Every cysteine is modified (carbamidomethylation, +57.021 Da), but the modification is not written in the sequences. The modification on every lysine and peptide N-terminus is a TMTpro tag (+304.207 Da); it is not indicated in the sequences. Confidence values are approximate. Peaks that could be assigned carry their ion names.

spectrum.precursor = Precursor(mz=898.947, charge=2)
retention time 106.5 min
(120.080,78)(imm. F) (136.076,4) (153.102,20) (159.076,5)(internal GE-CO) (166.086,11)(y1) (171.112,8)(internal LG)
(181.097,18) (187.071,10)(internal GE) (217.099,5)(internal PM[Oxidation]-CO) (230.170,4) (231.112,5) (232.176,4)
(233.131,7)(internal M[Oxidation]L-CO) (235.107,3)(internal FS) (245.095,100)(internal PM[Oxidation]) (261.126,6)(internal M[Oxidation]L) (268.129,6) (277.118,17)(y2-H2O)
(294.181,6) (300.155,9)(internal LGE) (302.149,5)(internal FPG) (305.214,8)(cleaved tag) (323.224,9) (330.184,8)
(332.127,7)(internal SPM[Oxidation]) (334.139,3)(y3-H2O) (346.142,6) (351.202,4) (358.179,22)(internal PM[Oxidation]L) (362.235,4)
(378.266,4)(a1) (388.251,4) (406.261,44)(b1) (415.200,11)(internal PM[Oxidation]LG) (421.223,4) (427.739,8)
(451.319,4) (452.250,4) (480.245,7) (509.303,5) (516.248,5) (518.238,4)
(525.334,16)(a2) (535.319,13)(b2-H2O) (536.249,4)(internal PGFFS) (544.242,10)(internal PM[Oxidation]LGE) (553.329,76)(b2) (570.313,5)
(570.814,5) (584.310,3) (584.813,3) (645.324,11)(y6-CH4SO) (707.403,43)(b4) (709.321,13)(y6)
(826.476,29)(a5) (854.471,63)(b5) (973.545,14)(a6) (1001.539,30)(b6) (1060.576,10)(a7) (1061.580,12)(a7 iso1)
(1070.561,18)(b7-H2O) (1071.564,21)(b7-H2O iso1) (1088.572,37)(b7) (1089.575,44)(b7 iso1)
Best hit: TFPGFFSPM[Oxidation]LGEF
ID confidence: 80%
Next best: TFPGFFSP[Oxidation]MLGEF (20%)
Measured neutral mass: 1795.879 Da

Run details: The sample was sourced from Homo sapiens. Digested with trypsin. The peptide ions were fragmented by HCD; the mass spectrometer was Orbitrap Exploris 480.